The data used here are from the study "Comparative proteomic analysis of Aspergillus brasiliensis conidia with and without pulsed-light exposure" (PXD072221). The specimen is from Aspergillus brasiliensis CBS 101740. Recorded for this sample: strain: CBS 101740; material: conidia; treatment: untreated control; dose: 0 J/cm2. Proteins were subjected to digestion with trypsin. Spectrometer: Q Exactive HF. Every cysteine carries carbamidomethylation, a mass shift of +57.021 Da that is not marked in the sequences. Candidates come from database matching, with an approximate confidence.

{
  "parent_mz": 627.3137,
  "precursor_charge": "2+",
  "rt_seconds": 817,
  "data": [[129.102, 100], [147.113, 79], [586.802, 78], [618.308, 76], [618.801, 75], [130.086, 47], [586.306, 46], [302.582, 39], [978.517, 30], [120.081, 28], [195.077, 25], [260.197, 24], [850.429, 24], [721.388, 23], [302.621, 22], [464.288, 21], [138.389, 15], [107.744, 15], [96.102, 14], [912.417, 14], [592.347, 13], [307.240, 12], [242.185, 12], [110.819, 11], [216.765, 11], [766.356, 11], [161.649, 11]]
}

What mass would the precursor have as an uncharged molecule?
(m/z − 1.00728) × 2 = 1252.613 Da.

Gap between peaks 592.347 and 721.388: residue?
The spacing of 129.041 matches glutamate (E), whose residue mass is 129.043.

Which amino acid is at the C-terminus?
K, that is, lysine.

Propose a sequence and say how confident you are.
1. QM[Oxidation]KEEQGFLK | near certain

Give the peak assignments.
[(120.08, "imm. F"), (129.10, "y1-H2O"), (130.09, "y1-NH3"), (147.11, "y1"), (242.19, "y2-H2O"), (260.20, "y2"), (464.29, "y4"), (592.35, "y5"), (618.31, "p-H2O²⁺"), (618.80, "p-NH3²⁺"), (721.39, "y6"), (850.43, "y7"), (978.52, "y8")]

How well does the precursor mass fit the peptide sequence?
The error is +0.5 ppm, given a calculated m/z of 627.3134.

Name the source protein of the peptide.
HypA-like protein (ASPBRDRAFT_45694, A0A1L9UCH5), residues 150 to 159.

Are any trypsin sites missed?
Yes: after K3 (1 in all).

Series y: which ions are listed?
y1, y2, y4, y5, y6, y7 and y8.